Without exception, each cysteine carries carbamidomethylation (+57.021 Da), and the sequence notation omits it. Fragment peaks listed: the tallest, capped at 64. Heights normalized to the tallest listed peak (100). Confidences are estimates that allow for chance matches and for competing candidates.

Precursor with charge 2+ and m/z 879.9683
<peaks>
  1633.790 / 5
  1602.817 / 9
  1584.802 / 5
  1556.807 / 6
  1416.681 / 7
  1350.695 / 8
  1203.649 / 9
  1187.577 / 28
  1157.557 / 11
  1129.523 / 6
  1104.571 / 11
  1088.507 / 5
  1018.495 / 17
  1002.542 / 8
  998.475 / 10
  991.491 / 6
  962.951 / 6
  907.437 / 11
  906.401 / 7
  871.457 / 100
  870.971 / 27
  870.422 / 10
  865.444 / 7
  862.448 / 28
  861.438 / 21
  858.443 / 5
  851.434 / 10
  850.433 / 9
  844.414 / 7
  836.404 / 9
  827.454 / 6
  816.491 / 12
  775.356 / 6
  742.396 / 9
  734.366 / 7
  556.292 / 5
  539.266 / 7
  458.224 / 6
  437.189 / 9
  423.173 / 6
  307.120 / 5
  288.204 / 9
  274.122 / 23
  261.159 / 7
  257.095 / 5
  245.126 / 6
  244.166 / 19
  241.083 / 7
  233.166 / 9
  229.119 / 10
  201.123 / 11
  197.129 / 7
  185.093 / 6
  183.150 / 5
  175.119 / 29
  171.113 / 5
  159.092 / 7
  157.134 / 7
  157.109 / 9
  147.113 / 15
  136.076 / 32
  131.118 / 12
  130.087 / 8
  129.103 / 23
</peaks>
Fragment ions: 175.12 is y1 +R, 556.29 is y4 +FFS, 1602.82 is y14, 991.49 is b9, 1104.57 is b10 +L, 1203.65 is b11 +V, 1350.70 is b12 +F, 1584.80 is b14 +FS, 157.11 is y1-H2O, 245.13 is y2-NH3, 539.27 is y4-NH3, 1556.81 is a14, 870.97 is prec-H2O²⁺, 871.46 is prec-NH3²⁺, 136.08 is imm Y
Best candidate: RYLSNQASALVFFSR, 0.90
PTMs: none
Molecular formula: C80H123N23O22
Calculated monoisotopic mass: 1757.9213 Da
Mass error: +0.4 ppm
Explained intensity: 35%
Backbone bonds with an ion: 6 of 14
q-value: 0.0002
Protein: Alpha-N-acetylgalactosaminidase (Naga, Q9QWR8)
Position in protein: 329-343
Species: Mus musculus

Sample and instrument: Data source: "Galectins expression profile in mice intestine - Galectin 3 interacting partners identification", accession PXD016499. The sample is from Mus musculus. Sample details: strain: C57BL/6; material: jejunum enterocytes. Protease used: trypsin. Fragmentation | HCD.